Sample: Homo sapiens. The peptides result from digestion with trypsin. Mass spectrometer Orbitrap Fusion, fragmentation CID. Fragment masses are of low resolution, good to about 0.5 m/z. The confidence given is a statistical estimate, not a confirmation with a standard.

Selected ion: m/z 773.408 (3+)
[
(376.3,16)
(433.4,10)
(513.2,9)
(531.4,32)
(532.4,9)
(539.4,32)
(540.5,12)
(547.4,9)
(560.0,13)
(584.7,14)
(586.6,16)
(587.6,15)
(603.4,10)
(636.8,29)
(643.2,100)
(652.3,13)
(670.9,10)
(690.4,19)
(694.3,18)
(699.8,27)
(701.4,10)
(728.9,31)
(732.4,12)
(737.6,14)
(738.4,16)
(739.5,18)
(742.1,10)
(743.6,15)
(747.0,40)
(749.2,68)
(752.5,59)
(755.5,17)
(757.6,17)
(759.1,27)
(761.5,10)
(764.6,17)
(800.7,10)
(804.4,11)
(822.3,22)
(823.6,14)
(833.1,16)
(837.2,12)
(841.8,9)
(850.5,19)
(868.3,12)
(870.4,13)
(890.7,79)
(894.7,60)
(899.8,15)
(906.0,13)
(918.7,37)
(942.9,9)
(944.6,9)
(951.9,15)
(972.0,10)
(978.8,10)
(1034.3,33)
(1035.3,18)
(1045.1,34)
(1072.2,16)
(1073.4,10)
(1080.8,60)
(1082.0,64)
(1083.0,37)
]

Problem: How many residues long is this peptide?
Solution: 12 residues.

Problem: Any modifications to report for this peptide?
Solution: Affirmative: a TMT 6/10/11-plex tag on the N-terminus, carbamidomethylation on C8, a TMT 6/10/11-plex tag on K9 and a TMT 6/10/11-plex tag on K12.

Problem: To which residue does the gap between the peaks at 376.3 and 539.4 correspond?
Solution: Spacing 163.1 -> tyrosine (Y), residue mass 163.1.

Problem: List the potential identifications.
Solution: {"[TMT6plex]-WDYQPDIC[Carbamidomethyl]K[TMT6plex]DYK[TMT6plex]": "99%"}

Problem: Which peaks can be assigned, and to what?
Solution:
| m/z | ion |
|---|---|
| 376.3 | y1 |
| 513.2 | b2-H2O |
| 531.4 | b2 |
| 532.4 | b2+i |
| 539.4 | y2 |
| 540.5 | y2+i |
| 643.2 | y6^2 |
| 694.3 | b3 |
| 749.2 | y8^2 |
| 822.3 | b4 |
| 833.1 | b9^2 |
| 890.7 | b10^2 |
| 894.7 | y10^2 |
| 951.9 | y11^2 |
| 972.0 | b11^2 |
| 1034.3 | b6 |
| 1035.3 | b6+i |

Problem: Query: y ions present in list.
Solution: y1, y2, y6, y8, y10 and y11.

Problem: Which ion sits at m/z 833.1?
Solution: m/z 833.1, ion b9^2, the first 9 residues (WDYQPDICK), charge 2+.

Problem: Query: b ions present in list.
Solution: b2, b3, b4, b6, b9, b10 and b11.

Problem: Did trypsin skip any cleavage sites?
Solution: Uncut after K9; total 1.